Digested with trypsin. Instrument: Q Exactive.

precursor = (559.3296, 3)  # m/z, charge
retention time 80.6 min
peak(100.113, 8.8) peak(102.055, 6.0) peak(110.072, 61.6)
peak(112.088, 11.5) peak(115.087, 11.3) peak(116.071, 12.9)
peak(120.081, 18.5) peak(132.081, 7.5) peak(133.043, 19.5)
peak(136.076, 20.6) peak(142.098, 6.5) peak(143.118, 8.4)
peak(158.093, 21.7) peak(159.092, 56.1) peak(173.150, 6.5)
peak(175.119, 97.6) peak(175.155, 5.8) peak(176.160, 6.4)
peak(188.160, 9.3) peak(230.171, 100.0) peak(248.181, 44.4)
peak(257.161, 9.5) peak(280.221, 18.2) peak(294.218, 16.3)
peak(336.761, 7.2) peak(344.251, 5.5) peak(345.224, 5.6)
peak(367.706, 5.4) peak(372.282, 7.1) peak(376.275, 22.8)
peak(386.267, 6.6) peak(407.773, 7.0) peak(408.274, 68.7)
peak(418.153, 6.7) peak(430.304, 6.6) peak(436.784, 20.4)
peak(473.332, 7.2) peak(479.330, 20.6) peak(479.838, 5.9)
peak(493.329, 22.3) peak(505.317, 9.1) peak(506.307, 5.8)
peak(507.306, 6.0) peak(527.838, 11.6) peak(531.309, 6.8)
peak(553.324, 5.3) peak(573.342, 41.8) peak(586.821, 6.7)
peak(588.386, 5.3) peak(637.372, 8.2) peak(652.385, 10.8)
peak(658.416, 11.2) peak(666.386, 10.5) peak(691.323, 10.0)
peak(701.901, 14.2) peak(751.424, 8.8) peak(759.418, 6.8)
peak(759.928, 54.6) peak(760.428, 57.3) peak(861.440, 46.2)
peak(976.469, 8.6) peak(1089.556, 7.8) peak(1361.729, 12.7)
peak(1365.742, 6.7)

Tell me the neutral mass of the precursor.
1674.967 Da, calculated as (m/z − 1.00728) × 3.

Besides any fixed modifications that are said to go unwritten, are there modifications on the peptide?
Yes, the peptide bears a TMT 6/10/11-plex tag on the N-terminus, a TMT 6/10/11-plex tag on K1 and carbamidomethylation on C6.

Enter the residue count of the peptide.
Residue count: 10.

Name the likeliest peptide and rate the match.
[TMT6plex]-K[TMT6plex]LDGIC[Carbamidomethyl]WAVR, confident, 99%

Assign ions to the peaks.
112.088 -> imm R-NH3; 133.043 -> imm C(cam); 158.093 -> y1-NH3; 159.092 -> imm W; 175.119 -> y1; 230.171 -> cleaved tag; 257.161 -> y2-NH3; 294.218 -> b1++; 345.224 -> y3; 408.274 -> b3++; 418.153 -> int C[Carbamidomethyl]WA; 436.784 -> b4++; 493.329 -> b5++; 531.309 -> y4; 553.324 -> p-H2O+++; 573.342 -> b6++; 666.386 -> b7++; 701.901 -> b8++; 861.440 -> y7; 976.469 -> y8; 1089.556 -> y9

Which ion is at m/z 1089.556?
The peak at m/z 1089.556 is y9: the last 9 residues (LDGICWAVR), charge 1+.